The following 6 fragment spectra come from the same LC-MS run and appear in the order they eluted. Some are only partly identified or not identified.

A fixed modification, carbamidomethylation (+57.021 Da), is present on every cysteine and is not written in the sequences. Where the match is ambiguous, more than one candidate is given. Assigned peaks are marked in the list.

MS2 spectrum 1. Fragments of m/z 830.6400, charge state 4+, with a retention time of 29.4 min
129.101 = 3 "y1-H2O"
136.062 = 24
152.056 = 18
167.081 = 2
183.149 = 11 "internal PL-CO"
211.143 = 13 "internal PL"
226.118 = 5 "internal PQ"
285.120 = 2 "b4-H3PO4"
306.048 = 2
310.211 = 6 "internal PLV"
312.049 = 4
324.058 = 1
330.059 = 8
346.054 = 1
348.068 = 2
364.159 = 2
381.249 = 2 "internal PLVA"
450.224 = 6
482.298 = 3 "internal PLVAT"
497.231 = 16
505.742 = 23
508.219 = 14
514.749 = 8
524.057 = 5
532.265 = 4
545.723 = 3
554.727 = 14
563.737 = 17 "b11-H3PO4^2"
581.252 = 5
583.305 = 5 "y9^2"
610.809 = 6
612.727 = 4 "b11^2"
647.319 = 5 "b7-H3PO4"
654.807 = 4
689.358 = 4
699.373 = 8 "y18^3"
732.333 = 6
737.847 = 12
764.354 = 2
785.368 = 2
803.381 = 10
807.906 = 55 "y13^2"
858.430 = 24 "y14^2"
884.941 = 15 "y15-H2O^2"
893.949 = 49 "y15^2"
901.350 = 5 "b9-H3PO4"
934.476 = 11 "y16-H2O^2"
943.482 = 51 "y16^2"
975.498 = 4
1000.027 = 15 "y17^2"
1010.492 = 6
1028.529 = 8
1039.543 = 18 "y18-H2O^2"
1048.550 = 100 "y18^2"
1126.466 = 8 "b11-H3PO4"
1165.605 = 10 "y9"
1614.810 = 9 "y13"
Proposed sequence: GSAS[Phospho]PHKSS[Phospho]PQPLVATPSQHHQQQQQQIK (prob. 0.55); or GSAS[Phospho]PHKS[Phospho]SPQPLVATPSQHHQQQQQQIK (prob. 0.15); or GS[Phospho]ASPHKSS[Phospho]PQPLVATPSQHHQQQQQQIK (prob. 0.10)
Too few site-determining ions to place the modification firmly.
Species: Homo sapiens

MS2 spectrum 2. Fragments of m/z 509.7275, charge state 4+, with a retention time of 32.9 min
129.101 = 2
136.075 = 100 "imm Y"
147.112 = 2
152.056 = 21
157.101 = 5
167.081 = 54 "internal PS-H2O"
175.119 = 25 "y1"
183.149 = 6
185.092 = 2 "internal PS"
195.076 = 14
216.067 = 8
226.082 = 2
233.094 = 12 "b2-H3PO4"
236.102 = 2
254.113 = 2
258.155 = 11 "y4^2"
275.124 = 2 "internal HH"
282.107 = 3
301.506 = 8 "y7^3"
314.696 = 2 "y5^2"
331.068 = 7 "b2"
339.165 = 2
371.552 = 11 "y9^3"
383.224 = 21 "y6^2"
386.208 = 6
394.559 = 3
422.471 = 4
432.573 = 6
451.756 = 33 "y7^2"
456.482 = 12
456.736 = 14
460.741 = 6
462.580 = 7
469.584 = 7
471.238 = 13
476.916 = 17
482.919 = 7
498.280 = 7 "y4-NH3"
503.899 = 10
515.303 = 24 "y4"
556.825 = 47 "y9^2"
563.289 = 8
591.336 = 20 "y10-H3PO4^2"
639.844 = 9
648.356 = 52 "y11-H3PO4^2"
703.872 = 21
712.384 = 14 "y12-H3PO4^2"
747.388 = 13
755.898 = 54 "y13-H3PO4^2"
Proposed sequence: YS[Phospho]PSQNS[Phospho]PIHHIPSRR (prob. 0.85); or Y[Phospho]SPSQNS[Phospho]PIHHIPSRR (prob. 0.15)
Too few site-determining ions to place the modification firmly.
Mass error: -0.9 ppm
Explained intensity: 69%
Species: Homo sapiens

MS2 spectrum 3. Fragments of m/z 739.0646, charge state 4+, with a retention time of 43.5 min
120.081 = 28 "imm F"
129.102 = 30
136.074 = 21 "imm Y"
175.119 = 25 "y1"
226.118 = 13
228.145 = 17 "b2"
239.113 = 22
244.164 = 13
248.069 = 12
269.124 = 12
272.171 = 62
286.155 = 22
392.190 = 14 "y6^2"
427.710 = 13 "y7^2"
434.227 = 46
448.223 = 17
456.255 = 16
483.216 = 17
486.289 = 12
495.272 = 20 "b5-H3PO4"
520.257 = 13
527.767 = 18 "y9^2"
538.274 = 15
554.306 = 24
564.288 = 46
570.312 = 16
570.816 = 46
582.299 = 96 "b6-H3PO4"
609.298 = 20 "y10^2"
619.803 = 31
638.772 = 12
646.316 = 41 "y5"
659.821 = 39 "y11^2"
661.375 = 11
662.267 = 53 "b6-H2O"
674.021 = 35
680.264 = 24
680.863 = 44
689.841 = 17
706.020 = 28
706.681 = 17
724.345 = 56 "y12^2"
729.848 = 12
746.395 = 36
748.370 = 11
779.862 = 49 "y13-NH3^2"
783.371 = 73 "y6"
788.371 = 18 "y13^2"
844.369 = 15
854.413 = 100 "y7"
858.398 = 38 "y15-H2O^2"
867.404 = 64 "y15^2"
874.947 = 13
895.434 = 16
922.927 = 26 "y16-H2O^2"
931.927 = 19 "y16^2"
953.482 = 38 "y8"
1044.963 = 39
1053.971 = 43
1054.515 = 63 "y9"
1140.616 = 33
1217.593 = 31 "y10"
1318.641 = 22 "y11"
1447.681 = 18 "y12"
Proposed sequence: RAPS[Phospho]TSPS[Phospho]FEGTQETYTVAHEENVR (prob. 0.40); or RAPSTS[Phospho]PS[Phospho]FEGTQETYTVAHEENVR (prob. 0.30); or RAPST[Phospho]SPS[Phospho]FEGTQETYTVAHEENVR (prob. 0.10); or RAPS[Phospho]TS[Phospho]PSFEGTQETYTVAHEENVR (prob. 0.05)
Too few site-determining ions to place the modification firmly.
Species: Homo sapiens

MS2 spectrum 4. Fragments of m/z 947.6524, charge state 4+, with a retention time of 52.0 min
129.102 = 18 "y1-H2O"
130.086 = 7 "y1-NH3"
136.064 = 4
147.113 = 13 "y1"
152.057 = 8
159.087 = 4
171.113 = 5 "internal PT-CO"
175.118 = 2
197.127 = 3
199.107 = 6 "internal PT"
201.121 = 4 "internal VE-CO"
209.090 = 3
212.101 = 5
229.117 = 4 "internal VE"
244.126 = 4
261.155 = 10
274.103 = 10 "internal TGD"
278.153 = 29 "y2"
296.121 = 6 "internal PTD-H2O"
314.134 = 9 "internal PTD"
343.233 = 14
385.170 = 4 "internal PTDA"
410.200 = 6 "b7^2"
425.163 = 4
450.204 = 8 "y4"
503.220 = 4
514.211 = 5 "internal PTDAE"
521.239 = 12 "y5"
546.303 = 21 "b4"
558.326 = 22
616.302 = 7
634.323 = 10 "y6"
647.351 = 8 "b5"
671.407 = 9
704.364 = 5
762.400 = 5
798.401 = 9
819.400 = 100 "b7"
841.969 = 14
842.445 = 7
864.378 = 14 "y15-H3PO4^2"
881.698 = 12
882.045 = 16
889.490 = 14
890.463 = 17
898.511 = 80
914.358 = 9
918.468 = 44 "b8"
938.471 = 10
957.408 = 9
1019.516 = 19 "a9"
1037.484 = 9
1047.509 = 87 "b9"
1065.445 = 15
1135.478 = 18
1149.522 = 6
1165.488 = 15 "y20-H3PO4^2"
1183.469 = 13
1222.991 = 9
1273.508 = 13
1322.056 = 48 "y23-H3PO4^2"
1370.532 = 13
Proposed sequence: REFITGDVEPTDAESEWHS[Phospho]ENEEEEKLAGDMK (prob. 0.95)
Mass error: -2.0 ppm
Explained intensity: 56%
Species: Homo sapiens

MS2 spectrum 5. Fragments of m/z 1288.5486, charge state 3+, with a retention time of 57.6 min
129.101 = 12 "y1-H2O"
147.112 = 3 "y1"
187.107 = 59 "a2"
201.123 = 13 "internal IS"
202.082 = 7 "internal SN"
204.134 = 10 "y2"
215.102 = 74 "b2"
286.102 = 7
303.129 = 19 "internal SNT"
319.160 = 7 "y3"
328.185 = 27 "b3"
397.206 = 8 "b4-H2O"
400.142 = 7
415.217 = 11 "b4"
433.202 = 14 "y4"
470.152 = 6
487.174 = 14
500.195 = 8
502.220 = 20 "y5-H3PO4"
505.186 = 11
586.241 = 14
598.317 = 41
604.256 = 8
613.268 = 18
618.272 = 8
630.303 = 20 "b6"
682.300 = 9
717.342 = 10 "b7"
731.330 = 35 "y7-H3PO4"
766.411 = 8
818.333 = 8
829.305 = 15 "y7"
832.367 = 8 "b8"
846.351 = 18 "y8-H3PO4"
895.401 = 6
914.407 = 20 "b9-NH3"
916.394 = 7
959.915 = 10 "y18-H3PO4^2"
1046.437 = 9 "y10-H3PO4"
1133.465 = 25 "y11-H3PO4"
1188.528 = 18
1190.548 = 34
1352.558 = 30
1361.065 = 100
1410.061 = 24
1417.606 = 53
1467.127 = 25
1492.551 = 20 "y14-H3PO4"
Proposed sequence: DVISNTSDVIGTCEAADVAQKVDEDSAEDTQS[Phospho]NDGK (prob. 0.90); or DVISNTSDVIGTCEAADVAQKVDEDSAEDT[Phospho]QSNDGK (prob. 0.05)
Too few site-determining ions to place the modification firmly.
Mass error: +0.7 ppm
Explained intensity: 50%
Species: Homo sapiens

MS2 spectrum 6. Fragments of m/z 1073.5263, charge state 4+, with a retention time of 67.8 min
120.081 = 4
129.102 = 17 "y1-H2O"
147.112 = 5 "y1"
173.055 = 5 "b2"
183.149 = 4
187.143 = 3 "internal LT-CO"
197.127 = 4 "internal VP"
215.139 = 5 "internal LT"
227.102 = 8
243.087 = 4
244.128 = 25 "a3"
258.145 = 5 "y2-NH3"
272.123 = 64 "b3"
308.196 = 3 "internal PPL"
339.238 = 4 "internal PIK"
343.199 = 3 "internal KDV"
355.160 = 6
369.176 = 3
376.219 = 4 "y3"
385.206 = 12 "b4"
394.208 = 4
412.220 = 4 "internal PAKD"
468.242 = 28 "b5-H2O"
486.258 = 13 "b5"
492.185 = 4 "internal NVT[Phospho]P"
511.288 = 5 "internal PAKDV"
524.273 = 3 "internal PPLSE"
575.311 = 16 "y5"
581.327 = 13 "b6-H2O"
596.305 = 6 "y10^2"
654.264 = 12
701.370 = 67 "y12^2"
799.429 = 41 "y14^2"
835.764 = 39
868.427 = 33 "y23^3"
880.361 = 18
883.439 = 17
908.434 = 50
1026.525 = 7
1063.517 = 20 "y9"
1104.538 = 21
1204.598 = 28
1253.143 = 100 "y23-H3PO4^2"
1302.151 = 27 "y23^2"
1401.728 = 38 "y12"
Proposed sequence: DGVLTLANNVT[Phospho]PAKDVPPLSETEAT[Phospho]PVPIKDMEIAQTQK (prob. 0.45); or DGVLTLANNVT[Phospho]PAKDVPPLS[Phospho]ETEATPVPIKDMEIAQTQK (prob. 0.25); or DGVLTLANNVT[Phospho]PAKDVPPLSET[Phospho]EATPVPIKDMEIAQTQK (prob. 0.15)
Too few site-determining ions to place the modification firmly.
Species: Homo sapiens

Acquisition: Origin (species): Homo sapiens. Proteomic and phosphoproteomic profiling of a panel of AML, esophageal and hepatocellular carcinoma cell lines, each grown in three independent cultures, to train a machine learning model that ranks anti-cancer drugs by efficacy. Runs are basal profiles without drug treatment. Proteolysis: trypsin. Instrument of acquisition: Q Exactive Plus.